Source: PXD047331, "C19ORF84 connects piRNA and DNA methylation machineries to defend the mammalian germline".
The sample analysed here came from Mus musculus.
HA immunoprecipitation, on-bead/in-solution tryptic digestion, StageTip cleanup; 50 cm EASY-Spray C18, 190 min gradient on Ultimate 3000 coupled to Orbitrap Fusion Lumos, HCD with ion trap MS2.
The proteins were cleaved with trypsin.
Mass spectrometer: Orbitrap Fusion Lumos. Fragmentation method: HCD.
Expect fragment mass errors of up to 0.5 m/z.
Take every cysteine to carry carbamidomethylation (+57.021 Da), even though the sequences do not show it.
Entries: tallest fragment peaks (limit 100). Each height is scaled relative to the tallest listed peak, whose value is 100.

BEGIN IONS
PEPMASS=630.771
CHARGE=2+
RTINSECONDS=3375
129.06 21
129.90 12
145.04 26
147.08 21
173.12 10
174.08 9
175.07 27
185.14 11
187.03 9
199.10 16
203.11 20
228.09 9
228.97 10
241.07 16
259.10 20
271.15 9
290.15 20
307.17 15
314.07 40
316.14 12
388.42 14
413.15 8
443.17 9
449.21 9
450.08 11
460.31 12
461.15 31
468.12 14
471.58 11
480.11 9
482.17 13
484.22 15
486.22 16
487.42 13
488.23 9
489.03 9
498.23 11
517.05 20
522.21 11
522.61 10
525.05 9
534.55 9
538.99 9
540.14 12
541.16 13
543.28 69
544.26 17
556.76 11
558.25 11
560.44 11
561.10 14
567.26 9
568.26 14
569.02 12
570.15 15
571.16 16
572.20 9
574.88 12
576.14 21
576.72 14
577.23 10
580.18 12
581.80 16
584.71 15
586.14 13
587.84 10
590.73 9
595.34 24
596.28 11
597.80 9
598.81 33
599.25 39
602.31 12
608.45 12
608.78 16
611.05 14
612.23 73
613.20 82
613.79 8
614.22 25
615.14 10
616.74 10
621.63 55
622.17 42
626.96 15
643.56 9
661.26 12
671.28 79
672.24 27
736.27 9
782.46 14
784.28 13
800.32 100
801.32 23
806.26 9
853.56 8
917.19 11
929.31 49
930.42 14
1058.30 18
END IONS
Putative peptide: DSEEEGAGPVDR
Certainty: 99%
Chemical formula: C49H77N15O24 | Calculated monoisotopic mass: 1259.5266 Da | Cleavages seen: 7 of 11 | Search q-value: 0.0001 | From protein: E3 ubiquitin-protein ligase Praja-1 (Pja1, O55176) | Position in protein: 87-98 | Organism: Mus musculus | Neutral mass: 1259.527 Da
Assignments:
800.32 y8
671.28 y7
543.28 y5
621.63 prec-18(2+)
929.31 y9
314.07 b3-18
461.15 b4
672.24 y7 iso1
175.07 y1 or a2
801.32 y8 iso1
290.15 y2
203.11 b2
544.26 y5 iso1
486.22 y4
930.42 y9 iso1
443.17 b4-18